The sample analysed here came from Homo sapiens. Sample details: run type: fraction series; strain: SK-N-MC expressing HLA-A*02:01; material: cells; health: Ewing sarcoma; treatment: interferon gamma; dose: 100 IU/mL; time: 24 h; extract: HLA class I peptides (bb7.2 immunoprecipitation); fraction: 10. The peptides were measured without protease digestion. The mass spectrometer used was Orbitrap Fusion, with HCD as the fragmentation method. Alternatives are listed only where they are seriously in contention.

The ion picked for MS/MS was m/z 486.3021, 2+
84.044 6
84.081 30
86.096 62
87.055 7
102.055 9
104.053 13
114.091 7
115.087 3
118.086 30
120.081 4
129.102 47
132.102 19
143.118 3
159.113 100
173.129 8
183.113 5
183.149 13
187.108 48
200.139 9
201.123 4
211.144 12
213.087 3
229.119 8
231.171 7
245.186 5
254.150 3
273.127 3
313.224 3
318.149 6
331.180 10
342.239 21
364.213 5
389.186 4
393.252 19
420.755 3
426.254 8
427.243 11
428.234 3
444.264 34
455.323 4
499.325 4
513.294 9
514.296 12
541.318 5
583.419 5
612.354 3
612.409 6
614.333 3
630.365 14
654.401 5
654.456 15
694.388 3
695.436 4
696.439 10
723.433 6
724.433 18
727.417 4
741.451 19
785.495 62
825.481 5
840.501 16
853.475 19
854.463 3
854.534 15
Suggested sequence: SVMAKIPLL
Match confidence: 99%
Modifications: none
Elemental formula: C45H82N10O11S
Calculated monoisotopic mass: 970.5885 Da
Precursor mass error: +1.2 ppm
Cleavages seen: 7 of 8
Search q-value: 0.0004
Species: Homo sapiens
Residues whose order the peaks leave open: S1-V2
Labelled peaks: 132.102 y1 | 245.186 y2 | 342.239 y3 | 455.323 y4 | 583.419 y5 | 654.456 y6 | 785.495 y7 | 393.252 y7++ | 187.108 b2 | 318.149 b3 | 389.186 b4 | 630.365 b6 | 727.417 b7 | 364.213 b7++ | 840.501 b8 | 420.755 b8++ | 114.091 y1-H2O | 612.354 b6-H2O | 159.113 a2 | 183.149 IP-CO internal | 200.139 AK internal | 211.144 IP internal | 313.224 AKI internal | 331.180 MAK internal | 444.264 MAKI internal | 84.081 immonium K-NH3 | 86.096 immonium L/I | 104.053 immonium M